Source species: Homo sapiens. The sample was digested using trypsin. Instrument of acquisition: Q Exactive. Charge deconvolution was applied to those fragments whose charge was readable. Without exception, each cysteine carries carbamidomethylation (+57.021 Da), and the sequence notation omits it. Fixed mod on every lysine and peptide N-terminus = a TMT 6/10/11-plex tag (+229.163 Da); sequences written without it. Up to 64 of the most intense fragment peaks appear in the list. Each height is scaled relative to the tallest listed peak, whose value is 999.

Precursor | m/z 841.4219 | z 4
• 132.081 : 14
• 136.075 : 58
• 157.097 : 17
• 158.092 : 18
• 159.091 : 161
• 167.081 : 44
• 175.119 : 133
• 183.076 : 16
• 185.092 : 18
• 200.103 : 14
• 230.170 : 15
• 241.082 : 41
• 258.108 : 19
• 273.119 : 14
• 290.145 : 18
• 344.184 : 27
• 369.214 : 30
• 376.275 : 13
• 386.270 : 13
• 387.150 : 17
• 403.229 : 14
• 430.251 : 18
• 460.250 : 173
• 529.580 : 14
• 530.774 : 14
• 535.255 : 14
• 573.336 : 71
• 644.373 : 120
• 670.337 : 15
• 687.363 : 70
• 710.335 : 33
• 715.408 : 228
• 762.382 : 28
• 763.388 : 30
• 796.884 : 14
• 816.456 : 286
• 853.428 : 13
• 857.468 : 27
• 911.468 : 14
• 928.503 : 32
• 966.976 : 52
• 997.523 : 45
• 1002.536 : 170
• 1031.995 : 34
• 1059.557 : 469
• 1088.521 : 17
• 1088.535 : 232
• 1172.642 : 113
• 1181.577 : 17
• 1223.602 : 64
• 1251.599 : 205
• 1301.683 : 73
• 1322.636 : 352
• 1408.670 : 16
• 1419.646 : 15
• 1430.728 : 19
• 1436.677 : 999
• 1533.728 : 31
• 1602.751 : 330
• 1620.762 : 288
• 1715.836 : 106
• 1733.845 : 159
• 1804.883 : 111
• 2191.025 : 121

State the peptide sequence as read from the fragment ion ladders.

Precursor at m/z 841.4219 and 4+, hence neutral mass 3361.658 Da.

y ladder, read from the C-terminal end, beginning with water plus a proton (19.018):
y1 175.119: +156.101 = R
y2 290.145: +115.026 = D
y3 403.229: +113.084 = L/I
y4 460.250: +57.021 = G
y5 573.336: +113.086 = L/I
y6 644.373: +71.037 = A
y7 715.408: +71.035 = A
y8 816.456: +101.048 = T
y9 1002.536: +186.080 = W
y10 1059.557: +57.021 = G
y11 1172.642: +113.085 = L/I
y12 1301.683: +129.041 = E
y13 1430.728: +129.045 = E
MH+ - last y ion: 1931.94 = a gap of unknown composition

With a proton (1.007) as the starting point, the b ladder from the N-terminus reads:
b1 386.270: +385.263 = R with the terminal +229.16
b ion 687.363: +301.093 = a gap that fits D + W (order open)
b ion 857.468: +170.105 = a gap that fits A + V, or G + L/I (order open)
b ion 928.503: +71.035 = A
b ion 1088.535: +160.032 = C(+57.02)
b ion 1251.599: +163.064 = Y
b ion 1322.636: +71.037 = A
b ion 1436.677: +114.041 = N
b ion 1533.728: +97.051 = P
b ion 1620.762: +87.034 = S
b ion 1733.845: +113.083 = L/I
b ion 1804.883: +71.038 = A
b ion 2191.025: +386.142 = a gap of unknown composition

Between the cleavages of b 1804.883 and y 1430.728, by the precursor mass: 128.06 = Q

Together the steps give R{301.093}{170.105}ACYANPSLAQEELGWTAALGLDR, with each open stretch written as its mass. L = Leu or Ile.

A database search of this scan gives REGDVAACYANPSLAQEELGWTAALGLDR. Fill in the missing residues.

301.093 Da is EGD, whose residues add up to 301.091.
170.105 Da is VA, whose residues add up to 170.106.
The peptide's calculated mass is 3361.656 Da.

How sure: near certain
What each peak is:
ion	m/z
Y immonium	136.075
int(PS-28)	157.097
y(1)-17	158.092
W immonium	159.091
int(PS-18)	167.081
y(1)	175.119
int(PS)	185.092
int(AQ)	200.103
intact tag	230.170
int(QE)	258.108
y(2)-17	273.119
y(2)	290.145
b(4)^2	344.184
int(PSLA)	369.214
b(1)	386.270
int(QEE)	387.150
y(3)	403.229
y(4)	460.250
y(5)	573.336
y(6)	644.373
b(4)-17	670.337
b(4)	687.363
b(11)-17^2	710.335
y(7)	715.408
y(8)	816.456
b(6)	857.468
b(7)	928.503
b(16)^2	966.976
y(9)	1002.536
y(10)	1059.557
b(8)	1088.535
y(11)	1172.642
a(9)	1223.602
b(9)	1251.599
y(12)	1301.683
b(10)	1322.636
b(11)-17	1419.646
y(13)	1430.728
b(11)	1436.677
b(12)	1533.728
b(13)-18	1602.751
b(13)	1620.762
b(14)-18	1715.836
b(14)	1733.845
b(15)	1804.883
b(18)	2191.025